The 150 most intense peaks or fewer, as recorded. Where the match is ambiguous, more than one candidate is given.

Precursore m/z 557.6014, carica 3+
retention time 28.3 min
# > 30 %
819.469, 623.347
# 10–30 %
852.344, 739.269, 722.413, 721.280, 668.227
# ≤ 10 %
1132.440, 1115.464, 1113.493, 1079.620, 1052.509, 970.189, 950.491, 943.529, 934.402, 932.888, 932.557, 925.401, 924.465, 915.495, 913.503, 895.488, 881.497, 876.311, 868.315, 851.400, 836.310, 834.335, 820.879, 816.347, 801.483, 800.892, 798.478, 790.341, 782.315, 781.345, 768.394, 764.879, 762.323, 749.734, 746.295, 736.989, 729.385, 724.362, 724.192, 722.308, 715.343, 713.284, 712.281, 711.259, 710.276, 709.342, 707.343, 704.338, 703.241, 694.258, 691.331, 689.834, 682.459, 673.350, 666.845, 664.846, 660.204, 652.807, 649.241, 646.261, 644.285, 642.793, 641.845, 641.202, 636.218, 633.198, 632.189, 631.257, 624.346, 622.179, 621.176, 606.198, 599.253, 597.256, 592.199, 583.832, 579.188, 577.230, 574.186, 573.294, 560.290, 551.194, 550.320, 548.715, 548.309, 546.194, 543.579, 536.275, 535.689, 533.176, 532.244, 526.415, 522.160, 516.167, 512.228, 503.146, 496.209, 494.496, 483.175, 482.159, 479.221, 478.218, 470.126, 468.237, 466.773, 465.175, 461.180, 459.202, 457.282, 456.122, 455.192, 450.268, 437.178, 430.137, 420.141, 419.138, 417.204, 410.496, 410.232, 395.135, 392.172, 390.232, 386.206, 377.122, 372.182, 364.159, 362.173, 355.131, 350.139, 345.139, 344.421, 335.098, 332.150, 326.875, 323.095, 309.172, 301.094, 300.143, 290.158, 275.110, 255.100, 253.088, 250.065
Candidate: AADSC(cam)SFIPVPHELK - 99%
Elemental formula: C74H115N19O23S; Monoisotopic mass: 1669.8134 Da; Intensity explained: 43%; Protein match: Eukaryotic translation initiation factor 3 subunit F (PDIGIT_LOCUS11148, A0A9W4UKT9); Residues: 219-233; Observed mass: 1669.782 Da; Residues the ladder does not order: D3-S4, P11-K15
Interpreted peaks: 335.098 [internal SC(cam)S], 345.139 [b4], 364.159 [internal PHE], 395.135 [internal C(cam)SF], 410.232 [y7²⁺], 457.282 [internal FIPV], 466.773 [y8²⁺], 574.186 [b6-H2O], 583.832 [y10²⁺], 592.199 [b6], 623.347 [y5], 624.346 [y5+i], 722.413 [y6], 739.269 [b7], 764.879 [y13²⁺], 819.469 [y7], 834.335 [b8-H2O], 852.344 [b8], 932.557 [y8], 1079.620 [y9]

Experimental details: Sample organism: Periconia digitata. Conditions of this sample: strain: Y3 (CNCM I-4278); material: mycelium. Digestion: trypsin. Instrument for these spectra: timsTOF Pro.